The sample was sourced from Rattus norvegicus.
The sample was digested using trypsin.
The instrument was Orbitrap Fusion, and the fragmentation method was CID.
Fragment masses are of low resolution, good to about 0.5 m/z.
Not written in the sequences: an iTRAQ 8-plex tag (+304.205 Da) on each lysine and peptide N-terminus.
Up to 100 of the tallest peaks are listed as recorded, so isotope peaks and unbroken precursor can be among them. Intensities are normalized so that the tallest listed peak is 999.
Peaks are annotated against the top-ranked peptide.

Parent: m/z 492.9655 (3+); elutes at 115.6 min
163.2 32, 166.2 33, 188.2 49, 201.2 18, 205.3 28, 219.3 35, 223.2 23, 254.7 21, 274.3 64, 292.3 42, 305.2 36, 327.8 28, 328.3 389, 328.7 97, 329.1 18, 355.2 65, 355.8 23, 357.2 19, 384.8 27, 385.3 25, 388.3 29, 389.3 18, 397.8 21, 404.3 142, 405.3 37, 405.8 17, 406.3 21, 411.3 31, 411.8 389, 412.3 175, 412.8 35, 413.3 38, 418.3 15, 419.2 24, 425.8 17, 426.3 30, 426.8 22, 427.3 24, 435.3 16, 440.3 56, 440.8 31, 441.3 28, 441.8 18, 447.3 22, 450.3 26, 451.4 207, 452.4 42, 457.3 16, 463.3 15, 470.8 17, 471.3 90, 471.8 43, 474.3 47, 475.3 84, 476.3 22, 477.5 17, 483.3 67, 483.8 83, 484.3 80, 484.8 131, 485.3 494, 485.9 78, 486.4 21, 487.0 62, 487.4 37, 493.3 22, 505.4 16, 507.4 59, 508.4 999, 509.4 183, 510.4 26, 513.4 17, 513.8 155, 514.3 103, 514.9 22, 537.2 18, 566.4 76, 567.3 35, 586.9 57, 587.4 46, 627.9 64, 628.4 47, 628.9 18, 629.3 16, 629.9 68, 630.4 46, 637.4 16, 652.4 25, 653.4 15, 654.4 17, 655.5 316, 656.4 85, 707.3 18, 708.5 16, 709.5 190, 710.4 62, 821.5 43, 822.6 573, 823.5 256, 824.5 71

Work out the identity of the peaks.
y3^2 at 328.3 | y4^2 at 384.8 | b1 at 404.3 | b1 iso1 at 405.3 | b5^2 at 411.8 | y1 at 451.4 | y1 iso1 at 452.4 | b6^2 at 485.3 | y2 at 508.4 | y2 iso1 at 509.4 | b7^2 at 513.8 | b3 at 652.4 | y3 at 655.5 | y3 iso1 at 656.4 | b4 at 709.5 | b4 iso1 at 710.4 | b5 at 822.6 | b5 iso1 at 823.5

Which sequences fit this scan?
{"VTFGLFGK": 0.99}

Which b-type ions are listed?
b1, b3, b4, b5, b6 and b7.

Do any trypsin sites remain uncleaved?
No missed cleavages.

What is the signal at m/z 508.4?
The ion at m/z 508.4 is y2, corresponding to the last 2 residues (GK), charge 1+.

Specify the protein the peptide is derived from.
Peptidyl-prolyl cis-trans isomerase B (Ppib, P24368), residues 60 to 67.